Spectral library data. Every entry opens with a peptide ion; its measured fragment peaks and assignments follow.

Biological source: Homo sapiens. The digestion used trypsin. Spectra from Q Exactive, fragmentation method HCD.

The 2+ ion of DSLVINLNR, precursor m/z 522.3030
75.1030(2)
80.9345(3)
84.0818(2)
86.0853(4)
86.0974(100) = imm L/I
86.1069(2)
101.0715(3)
110.0732(3)
110.5878(2)
120.0813(4)
122.1407(2)
129.1042(5)
136.0773(2)
142.2220(2)
175.0723(9) = a2
175.1211(9) = y1
185.0582(5) = b2-18
185.1678(13) = int(LV-28)
187.0743(2)
201.1251(4) = int(SL)
203.0671(13) = b2
207.1172(3)
208.1739(2)
213.1623(8) = int(LV)
228.1381(5) = int(IN)
270.1478(7)
272.1375(4) = y2-17
288.1581(6) = a3
289.1650(5) = y2
298.1427(48) = b3-18
298.2184(2)
300.9543(3)
316.1535(31) = b3
327.2087(2) = int(VIN)
397.2117(2) = b4-18
402.2518(6) = y3
415.2227(8) = b4
499.2715(3) = y4-17
516.2953(37) = y4
612.3461(4)
629.3796(93) = y5
629.5715(2)
656.3934(4)
711.4322(2)
728.4497(52) = y6
728.6932(2)
729.4410(13)
745.4124(2)
841.5419(10) = y7
842.5002(3)
Match probability: 99%

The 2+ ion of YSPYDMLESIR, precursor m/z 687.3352
101.0720(11)
102.0564(16) = imm E
104.0542(11) = imm M
110.0727(38)
120.0821(42)
129.1036(25)
130.0878(12)
133.0632(9)
136.0773(63) = imm Y
147.1145(23)
171.1152(8)
173.1304(15)
175.1210(29) = y1
178.0890(10)
199.1836(15)
201.1260(11)
223.1109(35) = a2
227.1052(8)
227.1763(9)
231.1008(8)
233.1306(57)
242.1529(8)
243.1382(12)
251.1058(14) = b2
261.1279(17)
294.1866(10)
326.1333(15)
373.2130(33)
375.2392(9) = y3
376.1548(32) = int(PYD)
407.2675(16)
435.2706(10)
504.2842(20) = y4
520.2849(12)
542.2950(9)
560.3148(12)
562.2823(62) = y9(2+)
562.7959(29)
563.2637(12)
577.3187(8)
617.3760(23)
618.3521(9)
669.3527(9)
670.3732(11)
677.2911(11)
678.3424(10)
748.4146(38) = y6
749.3976(13)
761.4081(10)
808.3458(29)
810.3605(8)
863.4393(100) = y7
874.5004(16)
875.4257(8)
921.4269(31)
928.4990(9)
939.4310(14)
973.5681(12)
983.6060(8)
1026.5033(69) = y8
1034.4978(13)
1075.6001(10)
1123.5630(55) = y9
1210.5767(9)
Match probability: 99%

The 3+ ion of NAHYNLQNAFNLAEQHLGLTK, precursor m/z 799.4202
175.1207(17)
200.1415(20) = int(NL-28)
215.1421(19) = int(LT)
228.1373(23) = int(NL)
248.1641(23) = y2
262.1226(27) = int(FN)
305.1382(18) = b3-18
323.1508(29) = b3
405.1287(19)
418.2679(30) = y4
421.2097(25) = b7(2+)
458.2487(22)
469.7181(22) = b8-17(2+)
478.2222(53) = b8(2+)
486.2138(22) = b4
498.7865(21) = y9(2+)
505.2289(24) = b9-17(2+)
513.7516(51) = b9(2+)
531.3541(17) = y5
555.3036(18)
600.2626(38) = b5
634.8438(24)
635.3528(26)
668.3963(34) = y6
686.3394(17)
687.3068(22)
701.3513(29)
713.3476(38) = b6
772.3951(28)
778.4096(25) = y14(2+)
779.4090(25)
781.4148(18)
782.3828(37)
791.3866(21)
794.3856(17)
796.4521(18) = y7
814.3867(29)
841.4199(61)
842.4014(30)
863.4747(19)
879.4575(23)
907.4705(18)
925.5227(57) = y8
927.4653(19)
938.4435(17)
955.4528(31) = b8
963.5113(26)
974.4718(23)
996.5554(100) = y9
1007.5146(18)
1010.4600(22)
1026.4948(65) = b9
1027.4819(28)
1037.5442(19) = y18(2+)
1077.5206(22)
1094.5602(50)
1109.6185(46) = y10
1110.5927(30)
1206.6506(20) = y11-17
1223.6637(53) = y11
1268.6636(29)
1287.6010(22) = b11
1370.7306(35) = y12
1371.7719(23)
Match probability: 99%

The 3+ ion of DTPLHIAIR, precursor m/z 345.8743
72.0813(13)
74.0607(15) = imm T
84.0452(15)
84.0812(12)
86.0974(81) = imm L/I
88.0405(20) = a1
102.0565(29)
110.0726(50) = imm H
120.0823(29)
126.0562(17)
129.0677(12)
129.1039(14)
130.0880(8)
144.0671(89)
147.1149(15)
158.0946(5) = y1-17
166.0633(5)
171.0798(13)
171.1122(6)
175.1213(43) = y1
181.1003(5)
183.1515(36) = int(PL-28)
185.1663(5)
187.1101(73)
188.1131(100)
189.0876(78) = a2
199.1825(11)
201.1250(15)
211.1469(7) = int(PL)
212.3742(14)
215.1044(26)
216.1083(41)
217.0788(22)
223.1577(16) = int(LH-28)
230.1275(10)
251.1523(21) = int(LH)
262.1535(5)
271.1754(6) = y2-17
273.8503(14) = y7(3+)
279.1507(6)
288.2081(10) = y2
305.1987(78) = y5(2+)
310.1911(9)
348.2097(17) = int(PLH)
359.2444(36) = y3
360.2426(7)
361.7414(26) = y6(2+)
362.2523(6)
365.2078(7)
366.7364(7)
410.2645(26) = y7(2+)
410.7739(12)
464.2860(6)
472.3312(53) = y4
577.3755(7)
592.3394(6)
609.3937(51) = y5
610.3893(12)
722.4819(14) = y6
990.0128(5)
Match probability: 99%